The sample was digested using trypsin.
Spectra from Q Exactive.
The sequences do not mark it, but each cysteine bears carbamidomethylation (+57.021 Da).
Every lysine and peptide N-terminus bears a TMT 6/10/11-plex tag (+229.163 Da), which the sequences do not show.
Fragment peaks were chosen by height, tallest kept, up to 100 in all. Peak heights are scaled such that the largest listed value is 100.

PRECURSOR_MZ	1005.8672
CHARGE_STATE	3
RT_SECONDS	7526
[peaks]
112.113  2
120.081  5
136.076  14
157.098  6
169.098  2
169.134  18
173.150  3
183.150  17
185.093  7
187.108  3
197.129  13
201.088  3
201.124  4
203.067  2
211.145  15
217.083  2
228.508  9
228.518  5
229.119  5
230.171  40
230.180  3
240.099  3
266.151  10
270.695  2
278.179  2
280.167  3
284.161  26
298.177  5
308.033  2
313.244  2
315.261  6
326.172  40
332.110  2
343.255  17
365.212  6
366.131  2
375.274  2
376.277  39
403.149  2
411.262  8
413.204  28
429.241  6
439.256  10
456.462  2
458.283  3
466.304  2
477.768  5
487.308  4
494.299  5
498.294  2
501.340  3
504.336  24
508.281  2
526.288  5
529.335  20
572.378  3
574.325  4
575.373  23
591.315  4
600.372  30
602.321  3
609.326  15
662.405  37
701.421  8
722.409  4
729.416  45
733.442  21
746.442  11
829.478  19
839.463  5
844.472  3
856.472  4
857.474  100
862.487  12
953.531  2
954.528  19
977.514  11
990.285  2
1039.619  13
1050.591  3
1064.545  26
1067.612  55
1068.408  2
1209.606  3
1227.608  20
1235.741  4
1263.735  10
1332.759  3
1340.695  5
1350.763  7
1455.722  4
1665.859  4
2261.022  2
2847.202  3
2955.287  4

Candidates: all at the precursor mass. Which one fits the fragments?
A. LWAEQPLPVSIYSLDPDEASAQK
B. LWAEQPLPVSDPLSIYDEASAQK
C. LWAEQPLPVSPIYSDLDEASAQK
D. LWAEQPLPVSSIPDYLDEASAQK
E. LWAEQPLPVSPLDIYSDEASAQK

Option E: LWAEQPLPVSPLDIYSDEASAQK. A count of matched b and y ions gives 17 for A, 18 for B, 18 for C, 17 for D and 21 for E.

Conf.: almost certain
Fragment annotation: 136.076 = Y immonium; 157.098 = int(SP-CO); 169.098 = int(VS-H2O); 169.134 = int(PV-CO); 183.150 = int(PL-CO); 185.093 = int(SP); 187.108 = int(VS); 197.129 = int(PV); 201.088 = int(AE); 201.124 = int(LD-CO); 203.067 = int(SD); 211.145 = int(PL); 229.119 = int(LD); 230.171 = whole tag; 266.151 = int(PVS-H2O); 280.167 = int(SPL-H2O); 284.161 = int(PVS); 298.177 = int(SPL); 315.261 = a1; 326.172 = int(PLD); 332.110 = int(SDE); 343.255 = b1; 366.131 = int(YSD); 376.277 = y1; 403.149 = int(SDEA); 413.204 = int(SPLD); 439.256 = int(PLDI); 487.308 = y2-NH3; 494.299 = int(PLPVS); 501.340 = a2; 504.336 = y2; 529.335 = b2; 572.378 = a3; 575.373 = y3; 600.372 = b3; 602.321 = int(PLDIY); 609.326 = int(PVSPLD); 662.405 = y4; 701.421 = a4; 729.416 = b4; 733.442 = y5; 829.478 = a5; 839.463 = b5-H2O; 844.472 = y6-H2O; 857.474 = b5; 862.487 = y6; 954.528 = b6; 977.514 = y7; 1039.619 = a7; 1050.591 = b7-NH3; 1064.545 = y8; 1067.612 = b7; 1209.606 = y9-H2O; 1227.608 = y9; 1235.741 = a9; 1263.735 = b9; 1332.759 = b10-H2O; 1340.695 = y10; 1350.763 = b10; 1455.722 = y11; 1665.859 = y13